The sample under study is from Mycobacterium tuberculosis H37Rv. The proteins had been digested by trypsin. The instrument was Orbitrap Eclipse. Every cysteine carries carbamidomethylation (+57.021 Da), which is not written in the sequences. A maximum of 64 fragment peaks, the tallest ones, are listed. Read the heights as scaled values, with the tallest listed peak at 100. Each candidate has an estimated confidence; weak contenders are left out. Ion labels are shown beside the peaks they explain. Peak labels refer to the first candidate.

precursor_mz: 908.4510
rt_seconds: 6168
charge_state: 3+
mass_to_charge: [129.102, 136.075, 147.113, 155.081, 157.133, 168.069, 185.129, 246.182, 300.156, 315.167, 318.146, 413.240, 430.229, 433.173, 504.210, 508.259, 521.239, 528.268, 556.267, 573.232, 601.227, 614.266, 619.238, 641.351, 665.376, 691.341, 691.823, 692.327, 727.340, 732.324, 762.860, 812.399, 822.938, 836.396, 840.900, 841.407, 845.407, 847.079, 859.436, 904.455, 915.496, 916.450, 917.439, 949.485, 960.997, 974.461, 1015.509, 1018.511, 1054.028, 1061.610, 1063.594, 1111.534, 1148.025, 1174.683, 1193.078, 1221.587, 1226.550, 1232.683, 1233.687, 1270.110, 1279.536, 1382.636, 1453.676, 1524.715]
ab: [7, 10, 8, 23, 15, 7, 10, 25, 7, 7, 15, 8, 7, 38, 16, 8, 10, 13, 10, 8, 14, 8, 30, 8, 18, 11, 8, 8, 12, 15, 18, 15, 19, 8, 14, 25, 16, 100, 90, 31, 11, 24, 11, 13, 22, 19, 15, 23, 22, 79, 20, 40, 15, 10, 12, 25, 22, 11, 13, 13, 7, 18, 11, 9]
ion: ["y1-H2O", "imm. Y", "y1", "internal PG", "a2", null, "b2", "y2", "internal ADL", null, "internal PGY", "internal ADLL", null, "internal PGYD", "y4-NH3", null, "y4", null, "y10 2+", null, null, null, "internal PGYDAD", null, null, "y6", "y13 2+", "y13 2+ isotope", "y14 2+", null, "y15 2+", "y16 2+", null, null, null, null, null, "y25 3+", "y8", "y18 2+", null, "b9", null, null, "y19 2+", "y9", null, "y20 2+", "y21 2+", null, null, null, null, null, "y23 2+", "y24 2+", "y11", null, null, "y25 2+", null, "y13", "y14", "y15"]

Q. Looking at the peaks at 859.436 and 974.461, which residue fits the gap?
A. gap=115.025; residue=aspartate (D); residue mass=115.027

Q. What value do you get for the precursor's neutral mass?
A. 2722.331 Da. Working: subtract the proton mass 1.00728 from the m/z, then multiply by 3.

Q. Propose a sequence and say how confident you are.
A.
1. IAPGYDADLLAVAAGVDHDPAGLCDVK 99%